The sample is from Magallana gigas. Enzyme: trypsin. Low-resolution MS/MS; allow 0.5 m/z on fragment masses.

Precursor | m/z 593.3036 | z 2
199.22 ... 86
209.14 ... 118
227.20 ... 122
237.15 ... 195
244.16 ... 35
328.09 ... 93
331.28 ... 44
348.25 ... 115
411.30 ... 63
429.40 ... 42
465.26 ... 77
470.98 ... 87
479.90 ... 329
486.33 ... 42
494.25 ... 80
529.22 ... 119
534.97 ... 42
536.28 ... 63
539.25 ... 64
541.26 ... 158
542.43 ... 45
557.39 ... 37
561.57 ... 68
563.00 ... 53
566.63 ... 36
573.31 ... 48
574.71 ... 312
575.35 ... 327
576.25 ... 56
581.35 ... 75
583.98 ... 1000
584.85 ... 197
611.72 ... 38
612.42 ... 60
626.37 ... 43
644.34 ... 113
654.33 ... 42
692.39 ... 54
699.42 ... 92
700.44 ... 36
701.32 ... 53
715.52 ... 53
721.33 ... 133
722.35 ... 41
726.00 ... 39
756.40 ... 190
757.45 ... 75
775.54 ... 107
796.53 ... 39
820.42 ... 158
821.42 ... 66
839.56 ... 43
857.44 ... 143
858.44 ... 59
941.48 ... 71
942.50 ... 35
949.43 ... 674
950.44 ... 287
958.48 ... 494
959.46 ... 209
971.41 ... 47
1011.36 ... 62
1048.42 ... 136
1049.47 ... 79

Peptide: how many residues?
10 residues long.

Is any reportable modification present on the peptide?
No.

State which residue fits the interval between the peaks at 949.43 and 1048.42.
The gap is 98.99, which matches valine (V), residue mass 99.07.

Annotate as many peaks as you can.
  583.98 precursor-H2O++
  949.43 y8
  575.35 b5-H2O
  950.44 y8 isotope
  237.15 b2
  820.42 y7
  1048.42 y9
  721.33 y6
  209.14 a2
  348.25 b3-H2O
  494.25 y4
  1049.47 y9 isotope
  465.26 b4
  1011.36 b9
  692.39 b6
  839.56 b7
  722.35 y6 isotope

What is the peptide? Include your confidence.
HVEVQVFGDR
Match confidence: confident, 99%

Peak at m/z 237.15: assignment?
m/z 237.15, ion b2, the first 2 residues (HV), charge 1+.

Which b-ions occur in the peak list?
b2, b4, b6, b7 and b9.

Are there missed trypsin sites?
No site was missed.